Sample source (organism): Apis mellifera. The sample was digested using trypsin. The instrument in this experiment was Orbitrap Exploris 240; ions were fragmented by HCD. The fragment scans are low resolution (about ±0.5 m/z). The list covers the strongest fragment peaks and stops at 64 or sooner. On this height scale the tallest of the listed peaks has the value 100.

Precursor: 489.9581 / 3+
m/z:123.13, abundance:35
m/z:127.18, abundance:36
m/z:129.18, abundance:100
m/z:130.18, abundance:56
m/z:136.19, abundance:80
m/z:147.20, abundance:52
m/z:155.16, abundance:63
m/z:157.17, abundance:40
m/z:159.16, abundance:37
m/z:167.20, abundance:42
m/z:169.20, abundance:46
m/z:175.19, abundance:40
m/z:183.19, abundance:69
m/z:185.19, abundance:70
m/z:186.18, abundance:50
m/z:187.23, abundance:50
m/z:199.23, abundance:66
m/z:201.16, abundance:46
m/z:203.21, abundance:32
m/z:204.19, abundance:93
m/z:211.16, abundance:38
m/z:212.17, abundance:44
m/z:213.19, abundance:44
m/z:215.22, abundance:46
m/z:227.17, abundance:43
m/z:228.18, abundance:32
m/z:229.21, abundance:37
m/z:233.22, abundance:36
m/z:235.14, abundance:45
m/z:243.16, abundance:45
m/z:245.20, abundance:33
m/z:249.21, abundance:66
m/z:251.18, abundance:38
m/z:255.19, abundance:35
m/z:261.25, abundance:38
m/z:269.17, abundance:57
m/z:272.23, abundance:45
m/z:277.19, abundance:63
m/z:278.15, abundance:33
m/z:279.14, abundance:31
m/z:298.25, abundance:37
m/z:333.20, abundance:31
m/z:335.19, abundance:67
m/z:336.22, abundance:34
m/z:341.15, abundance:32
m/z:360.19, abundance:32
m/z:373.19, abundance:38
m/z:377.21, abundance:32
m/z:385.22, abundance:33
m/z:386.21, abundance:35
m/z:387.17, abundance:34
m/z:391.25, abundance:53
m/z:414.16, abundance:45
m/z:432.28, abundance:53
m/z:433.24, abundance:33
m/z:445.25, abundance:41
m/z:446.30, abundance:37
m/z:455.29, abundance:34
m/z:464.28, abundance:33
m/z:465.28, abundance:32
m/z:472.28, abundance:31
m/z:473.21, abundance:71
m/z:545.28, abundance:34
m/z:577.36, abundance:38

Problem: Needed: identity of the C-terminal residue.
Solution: K, that is, lysine.

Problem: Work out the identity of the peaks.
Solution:
  147.20 y1
  204.19 y2
  335.19 y3
  464.28 y4
  577.36 y5
  155.16 b2
  127.18 a2

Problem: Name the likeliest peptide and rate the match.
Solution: GPIKTPIALLEMGK
Probability correct: 99%
Runners-up: nothing close

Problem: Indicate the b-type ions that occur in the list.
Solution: b2.

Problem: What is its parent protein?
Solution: Nucleoplasmin-like protein isoform X1 (102655896, A0A7M7H195), residues 70 to 83.